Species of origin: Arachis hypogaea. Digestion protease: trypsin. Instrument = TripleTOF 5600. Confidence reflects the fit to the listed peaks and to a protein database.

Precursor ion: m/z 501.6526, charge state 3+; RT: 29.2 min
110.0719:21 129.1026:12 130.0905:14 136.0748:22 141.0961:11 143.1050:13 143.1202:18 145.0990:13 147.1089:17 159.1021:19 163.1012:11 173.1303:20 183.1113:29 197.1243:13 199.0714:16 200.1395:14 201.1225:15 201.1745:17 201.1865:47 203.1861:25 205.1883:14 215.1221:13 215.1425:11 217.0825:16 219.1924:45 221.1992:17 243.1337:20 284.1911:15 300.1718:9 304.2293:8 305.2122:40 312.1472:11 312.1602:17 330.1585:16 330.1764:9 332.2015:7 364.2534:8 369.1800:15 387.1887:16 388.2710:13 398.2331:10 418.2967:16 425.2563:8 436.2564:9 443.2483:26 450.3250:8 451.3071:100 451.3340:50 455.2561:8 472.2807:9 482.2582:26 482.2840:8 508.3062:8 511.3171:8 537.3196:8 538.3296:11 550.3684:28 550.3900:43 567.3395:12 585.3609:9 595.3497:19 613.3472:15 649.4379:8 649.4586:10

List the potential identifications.
1) LSELIGIQVVK[iTRAQ8plex] (0.99)

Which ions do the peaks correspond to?
173.1303 a2
183.1113 b2-H2O
201.1225 b2
305.2122 intact tag
312.1602 b3-H2O
443.2483 b4
538.3296 b5-H2O
550.3900 y2
585.3609 a6
595.3497 b6-H2O
613.3472 b6
649.4586 y3